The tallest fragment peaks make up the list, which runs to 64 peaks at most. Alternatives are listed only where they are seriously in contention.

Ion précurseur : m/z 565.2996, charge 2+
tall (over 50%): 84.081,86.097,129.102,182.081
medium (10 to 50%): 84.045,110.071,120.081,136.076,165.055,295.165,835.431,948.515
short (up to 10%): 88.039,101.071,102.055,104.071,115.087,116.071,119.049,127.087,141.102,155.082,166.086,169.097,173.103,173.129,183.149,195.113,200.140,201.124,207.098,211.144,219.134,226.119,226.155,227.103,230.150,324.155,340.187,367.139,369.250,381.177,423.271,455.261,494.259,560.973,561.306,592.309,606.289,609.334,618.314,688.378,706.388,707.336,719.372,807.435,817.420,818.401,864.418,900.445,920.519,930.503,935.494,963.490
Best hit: KTPQGPPEIY (99%)
PTMs: none
Calculated mass: 1128.5815 Da
Bond coverage: 7 of 9
Neutral mass: 1128.585 Da
Order not shown by the fragments: K1-T2, P3-Q4
Explained peaks: y1+ = 182.081, y2+ = 295.165, y5+ = 618.314, y8+ = 900.445, b2+ = 230.150, b4+ = 455.261, b6+ = 609.334, b7+ = 706.388, b8+ = 835.431, b9+ = 948.515, b6-NH3+ = 592.309, b7-H2O+ = 688.378, b8-H2O+ = 817.420, b8-NH3+ = 818.401, b9-H2O+ = 930.503, a8+ = 807.435, a9+ = 920.519, internal-GP-CO = 127.087, internal-GP = 155.082, internal-PP = 195.113, internal-PQ = 226.119, internal-PE = 227.103, internal-PPE = 324.155, internal-PEI = 340.187, internal-GPPE = 381.177, internal-PQGPPE = 606.289, E-H2O immonium = 84.045, K-NH3 immonium = 84.081, L/I immonium = 86.097, Q immonium = 101.071, E immonium = 102.055, Y immonium = 136.076

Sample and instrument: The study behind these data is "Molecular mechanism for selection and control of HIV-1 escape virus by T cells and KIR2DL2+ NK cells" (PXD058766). The study's record names Homo sapiens and Human immunodeficiency virus 1. Recorded for this sample: strain: CD4.221-C*12:02; material: B lymphoblastoid cells; treatment: HIV-1 NL4-3 PolV472A infection; genotype: virus Pol V472A mutant; time: 3 days post infection; extract: HLA class I peptides (W6/32 immunoprecipitation); fraction: even fraction pool. The samples were not digested with a protease. Data acquired on Q Exactive HF.